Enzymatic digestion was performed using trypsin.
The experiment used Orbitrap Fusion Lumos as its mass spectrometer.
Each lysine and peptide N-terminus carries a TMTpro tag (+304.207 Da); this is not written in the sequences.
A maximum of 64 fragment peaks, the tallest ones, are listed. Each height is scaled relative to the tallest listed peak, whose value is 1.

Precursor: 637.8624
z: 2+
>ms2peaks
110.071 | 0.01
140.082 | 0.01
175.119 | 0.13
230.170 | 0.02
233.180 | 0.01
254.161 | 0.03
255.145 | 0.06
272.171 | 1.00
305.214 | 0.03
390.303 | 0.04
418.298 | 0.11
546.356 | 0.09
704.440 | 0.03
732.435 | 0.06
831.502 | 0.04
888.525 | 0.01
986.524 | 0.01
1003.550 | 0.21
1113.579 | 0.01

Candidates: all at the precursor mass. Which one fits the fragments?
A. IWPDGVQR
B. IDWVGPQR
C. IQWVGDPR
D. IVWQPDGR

The answer is IQWVGDPR, option C. Count of matched b and y ions: 2 for A, 2 for B, 8 for C and 3 for D.

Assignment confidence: firm, 99%
Fragment matches:
- y1, 175.119
- y2-H2O, 254.161
- y2-NH3, 255.145
- y2, 272.171
- intact tag, 305.214
- a1, 390.303
- b1, 418.298
- b2, 546.356
- a3, 704.440
- b3, 732.435
- b4, 831.502
- b5, 888.525
- b6-NH3, 986.524
- b6, 1003.550